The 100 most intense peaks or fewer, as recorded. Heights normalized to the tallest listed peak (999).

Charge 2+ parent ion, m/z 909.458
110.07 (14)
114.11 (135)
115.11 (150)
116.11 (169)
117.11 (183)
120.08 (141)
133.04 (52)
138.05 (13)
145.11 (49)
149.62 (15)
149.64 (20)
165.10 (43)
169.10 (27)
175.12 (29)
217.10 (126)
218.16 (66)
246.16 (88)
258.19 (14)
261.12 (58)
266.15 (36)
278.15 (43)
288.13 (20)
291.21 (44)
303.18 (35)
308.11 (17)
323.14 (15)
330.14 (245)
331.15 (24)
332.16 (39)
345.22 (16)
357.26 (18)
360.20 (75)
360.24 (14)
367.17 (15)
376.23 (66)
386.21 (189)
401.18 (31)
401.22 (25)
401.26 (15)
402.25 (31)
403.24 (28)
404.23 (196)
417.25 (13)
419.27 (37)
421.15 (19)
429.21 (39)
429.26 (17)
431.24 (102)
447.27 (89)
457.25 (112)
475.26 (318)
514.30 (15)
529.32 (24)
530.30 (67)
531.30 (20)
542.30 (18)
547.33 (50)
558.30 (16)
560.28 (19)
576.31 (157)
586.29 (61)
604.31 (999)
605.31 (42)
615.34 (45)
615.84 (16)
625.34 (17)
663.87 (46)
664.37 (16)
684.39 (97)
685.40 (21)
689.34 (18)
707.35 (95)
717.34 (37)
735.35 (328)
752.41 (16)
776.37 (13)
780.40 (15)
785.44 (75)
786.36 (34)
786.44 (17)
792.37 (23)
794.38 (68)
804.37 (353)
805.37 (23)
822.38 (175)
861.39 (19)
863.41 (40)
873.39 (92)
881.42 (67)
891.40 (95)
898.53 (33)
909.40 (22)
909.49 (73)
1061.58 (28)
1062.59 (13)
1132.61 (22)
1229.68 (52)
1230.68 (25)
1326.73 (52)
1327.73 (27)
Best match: [Acetyl]-AFC[Carbamidomethyl]APPAYLTHQQK[iTRAQ4plex] - firm
Modified residues: acetylation on the N-terminus, carbamidomethylation on C3 and an iTRAQ 4-plex tag on K14
Calculated mass: 1816.9052 Da
Backbone bonds with an ion: 12 of 13
Protein's organism: Mus musculus
Precursor neutral mass: 1816.901 Da
Fragment annotation:
117.11	reporter
116.11	reporter
115.11	reporter
120.08	immonium F
114.11	reporter
684.39	y4
785.44	y5
530.30	y3-NH3
261.12	b2
133.04	immonium C(cam)
1229.68	y9
1326.73	y10
547.33	y3
145.11	whole tag
663.87	y10²⁺
615.34	y9²⁺
291.21	y1
419.27	y2
898.53	y6
402.25	y2-NH3
1061.58	y7
1327.73	y10 iso1
1230.68	y9 iso1
529.32	y3-H2O
1132.61	y8
685.40	y4 iso1
531.30	y7²⁺
421.15	b3
786.44	y5 iso1
664.37	y10²⁺ iso1
558.30	y8-NH3²⁺
615.84	y9²⁺ iso1
401.26	y2-H2O
110.07	immonium H
1062.59	y7 iso1

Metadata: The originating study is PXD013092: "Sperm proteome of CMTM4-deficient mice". Sample: Mus musculus. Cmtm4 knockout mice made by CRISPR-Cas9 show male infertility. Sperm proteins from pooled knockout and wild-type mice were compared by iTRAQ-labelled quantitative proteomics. The sample: material: sperm; itraq mix: Cmtm4 knockout and wild type. Proteins were cut into peptides with trypsin. MS used: Q Exactive.